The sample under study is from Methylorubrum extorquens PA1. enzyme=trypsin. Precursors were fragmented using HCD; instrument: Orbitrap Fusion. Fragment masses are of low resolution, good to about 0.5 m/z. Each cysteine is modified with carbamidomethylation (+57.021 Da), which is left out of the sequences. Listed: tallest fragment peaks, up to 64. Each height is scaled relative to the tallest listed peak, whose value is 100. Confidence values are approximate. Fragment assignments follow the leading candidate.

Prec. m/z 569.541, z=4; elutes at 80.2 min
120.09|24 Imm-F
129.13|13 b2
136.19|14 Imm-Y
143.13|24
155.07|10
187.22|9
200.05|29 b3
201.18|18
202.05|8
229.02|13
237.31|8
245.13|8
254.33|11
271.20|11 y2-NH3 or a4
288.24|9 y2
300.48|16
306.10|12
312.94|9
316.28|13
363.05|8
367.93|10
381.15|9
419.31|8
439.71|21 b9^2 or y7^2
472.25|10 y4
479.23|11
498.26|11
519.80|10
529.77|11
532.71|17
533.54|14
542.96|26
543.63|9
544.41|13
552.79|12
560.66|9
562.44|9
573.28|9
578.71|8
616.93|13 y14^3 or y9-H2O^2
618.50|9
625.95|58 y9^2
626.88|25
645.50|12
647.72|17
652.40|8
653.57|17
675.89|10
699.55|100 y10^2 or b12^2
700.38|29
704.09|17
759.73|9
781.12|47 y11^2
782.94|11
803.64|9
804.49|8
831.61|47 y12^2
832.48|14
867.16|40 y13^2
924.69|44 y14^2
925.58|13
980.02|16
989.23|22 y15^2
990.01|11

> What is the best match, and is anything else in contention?
AGAVEDATYFWWHIRPSIR
ID confidence: 99%

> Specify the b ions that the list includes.
b2 and b3.

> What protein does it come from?
Putative glutamate--cysteine ligase 2 (KEC54_26625, A0AAX3WEC7), residues 206 to 224 (other genes whose proteins hold it: 1).

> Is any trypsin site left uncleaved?
No missed sites.